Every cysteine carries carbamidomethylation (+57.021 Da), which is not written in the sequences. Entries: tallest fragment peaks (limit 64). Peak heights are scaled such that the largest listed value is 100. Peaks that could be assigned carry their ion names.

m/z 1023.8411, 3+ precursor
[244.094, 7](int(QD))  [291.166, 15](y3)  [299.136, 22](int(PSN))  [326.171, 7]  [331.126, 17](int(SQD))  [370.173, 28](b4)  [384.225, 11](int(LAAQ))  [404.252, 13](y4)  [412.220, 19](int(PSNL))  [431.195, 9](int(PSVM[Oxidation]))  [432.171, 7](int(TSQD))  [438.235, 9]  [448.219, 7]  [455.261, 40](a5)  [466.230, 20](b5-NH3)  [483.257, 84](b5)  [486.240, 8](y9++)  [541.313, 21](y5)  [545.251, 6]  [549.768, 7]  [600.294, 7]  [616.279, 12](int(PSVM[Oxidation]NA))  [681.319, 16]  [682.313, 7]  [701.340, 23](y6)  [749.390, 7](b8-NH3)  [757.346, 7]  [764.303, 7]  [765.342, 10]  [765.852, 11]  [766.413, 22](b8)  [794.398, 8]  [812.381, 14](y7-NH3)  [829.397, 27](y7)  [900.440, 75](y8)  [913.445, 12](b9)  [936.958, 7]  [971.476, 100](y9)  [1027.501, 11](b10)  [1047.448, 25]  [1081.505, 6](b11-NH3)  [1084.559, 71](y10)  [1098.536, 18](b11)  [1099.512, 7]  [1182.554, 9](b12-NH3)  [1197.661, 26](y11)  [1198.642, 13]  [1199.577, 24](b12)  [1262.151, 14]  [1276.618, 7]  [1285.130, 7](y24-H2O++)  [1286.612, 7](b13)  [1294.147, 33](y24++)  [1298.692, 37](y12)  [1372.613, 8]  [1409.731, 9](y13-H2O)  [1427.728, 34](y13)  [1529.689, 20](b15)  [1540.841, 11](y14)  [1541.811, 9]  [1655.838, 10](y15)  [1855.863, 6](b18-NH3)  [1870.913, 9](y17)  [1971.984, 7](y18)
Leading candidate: APSNLPSVM[Oxidation]NATSQDIETLLAAQCHLGSK (probable, 85%); else PASNLPSVM[Oxidation]NATSQDIETLLAAQCHLGSK (outside chance, 10%)
Mods: oxidation on M9
Formula: C128H213N37O46S2
Monoisotopic mass: 3068.4907 Da
Error: +3.5 ppm
Share of listed intensity explained: 83%
Cleavages seen: 21 of 28
Protein: Small ribosomal subunit protein uS2 (RPS0, A0A2H3HG08)
Protein positions: 2-30
Residues the ladder does not order: A1-N4, P6-V8, G27-K29

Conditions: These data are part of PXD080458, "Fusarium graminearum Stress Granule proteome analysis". The material is from Fusarium graminearum. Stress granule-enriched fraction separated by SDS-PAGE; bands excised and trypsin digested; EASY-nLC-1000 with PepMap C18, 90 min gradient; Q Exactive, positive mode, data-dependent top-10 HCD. Sample conditions: extract: stress granule-enriched fraction. The proteins were cleaved with trypsin. Mass spectrometer: Q Exactive.